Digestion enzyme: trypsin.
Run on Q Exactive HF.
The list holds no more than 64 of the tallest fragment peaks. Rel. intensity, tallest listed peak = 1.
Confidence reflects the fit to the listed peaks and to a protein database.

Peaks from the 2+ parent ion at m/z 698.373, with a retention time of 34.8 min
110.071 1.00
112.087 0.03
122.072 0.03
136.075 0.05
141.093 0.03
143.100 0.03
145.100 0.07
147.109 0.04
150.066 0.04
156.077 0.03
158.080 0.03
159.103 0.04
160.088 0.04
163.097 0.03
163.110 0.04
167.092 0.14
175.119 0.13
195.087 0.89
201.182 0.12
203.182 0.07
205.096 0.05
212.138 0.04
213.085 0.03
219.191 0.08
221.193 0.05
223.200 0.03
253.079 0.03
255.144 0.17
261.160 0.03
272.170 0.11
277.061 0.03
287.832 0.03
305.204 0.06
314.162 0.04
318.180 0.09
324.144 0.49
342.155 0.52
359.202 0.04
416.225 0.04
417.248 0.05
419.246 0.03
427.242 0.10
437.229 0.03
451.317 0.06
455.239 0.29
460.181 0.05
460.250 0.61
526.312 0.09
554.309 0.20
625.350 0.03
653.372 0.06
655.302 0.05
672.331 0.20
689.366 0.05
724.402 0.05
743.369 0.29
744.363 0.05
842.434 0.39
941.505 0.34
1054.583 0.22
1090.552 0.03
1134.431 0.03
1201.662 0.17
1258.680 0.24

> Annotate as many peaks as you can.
{"imm(H)": 110.071, "imm(R-NH3)": 112.087, "a2+": 167.092, "y1+": 175.119, "b2+": 195.087, "int. GF": 205.096, "int. PD": 213.085, "y2-NH3+": 255.144, "int. FL": 261.160, "y2+": 272.170, "a3+": 314.162, "int. GFL": 318.180, "b3-H2O+": 324.144, "b3+": 342.155, "y3+": 359.202, "int. GFLV": 417.248, "a4+": 427.242, "b4-H2O+": 437.229, "b4+": 455.239, "y4+": 460.250, "a5+": 526.312, "b5+": 554.309, "b6+": 653.372, "y6-NH3+": 655.302, "y6+": 672.331, "p-H2O++": 689.366, "b7+": 724.402, "y7+": 743.369, "y8+": 842.434, "y9+": 941.505, "y10+": 1054.583, "y11+": 1201.662, "y12+": 1258.680}

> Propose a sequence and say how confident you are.
#1 HGFLVVAPDTSPR - confident, 99%